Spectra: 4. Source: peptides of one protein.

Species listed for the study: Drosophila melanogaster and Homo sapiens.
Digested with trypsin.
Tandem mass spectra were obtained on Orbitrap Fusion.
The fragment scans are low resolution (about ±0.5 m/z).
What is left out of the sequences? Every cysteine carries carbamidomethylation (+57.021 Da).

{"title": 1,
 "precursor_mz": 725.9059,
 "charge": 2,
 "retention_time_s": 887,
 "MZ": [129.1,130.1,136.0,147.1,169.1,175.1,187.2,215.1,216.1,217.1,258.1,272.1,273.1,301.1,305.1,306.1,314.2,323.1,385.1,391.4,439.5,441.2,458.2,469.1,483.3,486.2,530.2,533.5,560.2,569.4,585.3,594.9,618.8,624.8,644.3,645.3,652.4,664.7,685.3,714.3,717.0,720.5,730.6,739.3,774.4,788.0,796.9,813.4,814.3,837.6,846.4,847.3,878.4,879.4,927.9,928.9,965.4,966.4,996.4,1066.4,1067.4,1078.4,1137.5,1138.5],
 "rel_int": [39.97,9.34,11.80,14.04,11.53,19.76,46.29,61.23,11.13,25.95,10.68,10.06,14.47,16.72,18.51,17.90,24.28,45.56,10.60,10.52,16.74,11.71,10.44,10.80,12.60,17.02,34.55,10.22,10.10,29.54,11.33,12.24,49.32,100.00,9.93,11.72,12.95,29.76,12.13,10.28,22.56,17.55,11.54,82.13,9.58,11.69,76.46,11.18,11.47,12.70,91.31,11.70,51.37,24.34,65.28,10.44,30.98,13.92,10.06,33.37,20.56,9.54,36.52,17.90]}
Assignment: TLVATSPHQEIVR
Certainty: 0.99
Peak identities: y1 175.1 | a2 187.2 | b2 215.1 | b3 314.2 | b4 385.1 | y6 2+ 391.4 | a5 458.2 | y8 2+ 483.3 | b5 486.2 | y10 2+ 569.4 | y11 2+ 618.8 | y5 644.3 | p-H2O 2+ 717.0 | y7 878.4 | y7 iso1 879.4 | y8 965.4 | y8 iso1 966.4 | y9 1066.4 | y9 iso1 1067.4 | y10 1137.5 | y10 iso1 1138.5

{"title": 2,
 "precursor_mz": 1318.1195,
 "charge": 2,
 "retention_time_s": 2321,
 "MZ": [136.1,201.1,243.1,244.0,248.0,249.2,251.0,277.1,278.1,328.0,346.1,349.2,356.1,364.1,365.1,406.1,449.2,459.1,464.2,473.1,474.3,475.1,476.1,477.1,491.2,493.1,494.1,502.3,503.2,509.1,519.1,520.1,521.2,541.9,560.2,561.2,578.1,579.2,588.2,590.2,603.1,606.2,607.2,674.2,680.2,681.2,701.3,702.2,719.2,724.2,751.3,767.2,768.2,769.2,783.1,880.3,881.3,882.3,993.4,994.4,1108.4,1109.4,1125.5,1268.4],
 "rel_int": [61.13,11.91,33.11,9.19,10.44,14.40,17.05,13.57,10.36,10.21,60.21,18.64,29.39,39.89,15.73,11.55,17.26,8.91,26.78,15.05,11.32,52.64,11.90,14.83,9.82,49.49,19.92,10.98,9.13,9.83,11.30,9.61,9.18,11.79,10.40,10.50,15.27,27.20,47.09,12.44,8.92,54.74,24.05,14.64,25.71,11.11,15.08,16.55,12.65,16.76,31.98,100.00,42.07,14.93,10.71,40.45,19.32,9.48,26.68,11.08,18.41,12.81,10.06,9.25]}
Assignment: ISYLELYNEELCDLLSTDDTTK
Certainty: 0.99
Peak identities: imm(Y) 136.1 | b2 201.1 | y2 248.0 | b3-H2O 346.1 | y3 349.2 | b3 364.1 | a4 449.2 | b4-H2O 459.1 | y4 464.2 | b4 477.1 | a5 578.1 | y5 579.2 | b5-H2O 588.2 | b5 606.2 | b5 iso1 607.2 | y6 680.2 | y6 iso1 681.2 | b6-H2O 701.3 | b6 719.2 | y7 767.2 | y7 iso1 768.2 | y8 880.3 | y8 iso1 881.3 | b7 882.3 | y9 993.4 | y9 iso1 994.4 | y10 or b9-NH3 1108.4 | b9 1125.5 | y11 1268.4

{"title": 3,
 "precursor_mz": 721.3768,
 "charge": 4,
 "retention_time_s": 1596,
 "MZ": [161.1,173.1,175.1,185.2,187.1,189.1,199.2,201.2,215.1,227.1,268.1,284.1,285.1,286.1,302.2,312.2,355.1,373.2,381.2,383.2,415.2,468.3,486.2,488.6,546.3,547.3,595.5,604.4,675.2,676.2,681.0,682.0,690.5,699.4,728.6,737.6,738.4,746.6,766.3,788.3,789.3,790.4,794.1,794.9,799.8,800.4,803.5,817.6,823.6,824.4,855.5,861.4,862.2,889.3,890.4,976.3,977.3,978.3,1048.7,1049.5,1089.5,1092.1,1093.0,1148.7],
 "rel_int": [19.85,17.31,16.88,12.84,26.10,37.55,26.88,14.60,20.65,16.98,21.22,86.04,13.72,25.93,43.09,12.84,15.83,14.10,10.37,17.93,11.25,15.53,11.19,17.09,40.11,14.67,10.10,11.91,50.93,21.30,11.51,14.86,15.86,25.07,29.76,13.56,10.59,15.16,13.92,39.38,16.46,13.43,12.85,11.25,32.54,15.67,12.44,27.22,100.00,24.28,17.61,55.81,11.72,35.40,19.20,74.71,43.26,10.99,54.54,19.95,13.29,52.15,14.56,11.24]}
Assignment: TSIIATISPGHKDIEETLSTLEYAHR
Certainty: 0.99
Peak identities: a2 161.1 | y1 175.1 | b2 189.1 | b3-H2O 284.1 | b3 302.2 | y2 312.2 | y3 383.2 | b4 415.2 | b5-H2O 468.3 | b5 486.2 | y4 546.3 | y4 iso1 547.3 | y5 675.2 | y5 iso1 676.2 | y18 3+ or b20 3+ 699.4 | y19 3+ 728.6 | y20 3+ 766.3 | y6 788.3 | y6 iso1 789.3 | y21 3+ 799.8 | y22 3+ 823.6 | y23 3+ 861.4 | y7 889.3 | y7 iso1 890.4 | y8 976.3 | y8 iso1 977.3 | y18 2+ 1048.7 | y9 1089.5 | y19 2+ 1092.1 | y20 2+ 1148.7

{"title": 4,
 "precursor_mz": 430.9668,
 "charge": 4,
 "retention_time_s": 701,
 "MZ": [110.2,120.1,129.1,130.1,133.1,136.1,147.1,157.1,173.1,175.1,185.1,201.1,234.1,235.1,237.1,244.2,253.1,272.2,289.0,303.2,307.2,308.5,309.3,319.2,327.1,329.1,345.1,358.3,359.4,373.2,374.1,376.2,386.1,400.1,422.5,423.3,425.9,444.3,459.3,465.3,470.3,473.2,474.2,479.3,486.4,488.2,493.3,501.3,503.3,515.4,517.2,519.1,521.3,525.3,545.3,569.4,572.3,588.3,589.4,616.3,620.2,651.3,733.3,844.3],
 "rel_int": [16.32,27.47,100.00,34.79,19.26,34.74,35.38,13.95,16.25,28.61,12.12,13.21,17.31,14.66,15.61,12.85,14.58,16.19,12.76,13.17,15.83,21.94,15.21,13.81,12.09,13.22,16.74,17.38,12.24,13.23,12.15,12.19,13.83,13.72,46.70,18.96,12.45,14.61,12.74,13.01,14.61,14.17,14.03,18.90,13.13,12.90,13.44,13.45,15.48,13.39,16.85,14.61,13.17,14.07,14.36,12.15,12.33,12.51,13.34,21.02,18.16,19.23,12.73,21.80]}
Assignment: VHHNQVEIICQESK
Certainty: 0.99
Peak identities: y1-H2O 129.1 | y1 147.1 | y2 234.1 | b2 237.1 | y3-H2O 345.1 | b7 2+ 422.5 | b8-H2O 2+ or b4-H2O 470.3 | y4-H2O 473.2 | b8 2+ 479.3 | b4 488.2 | a5 588.3 | b5 616.3 | y5 651.3

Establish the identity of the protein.
Kinesin-like protein Klp61F (Klp61F, P46863, Drosophila melanogaster).

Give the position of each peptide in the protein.
ISYLELYNEELCDLLSTDDTTK (156-177), TSIIATISPGHKDIEETLSTLEYAHR (327-352), VHHNQVEIICQESK (835-848), TLVATSPHQEIVR (944-956).

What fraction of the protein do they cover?
75 of 1066 residues, which is 7%.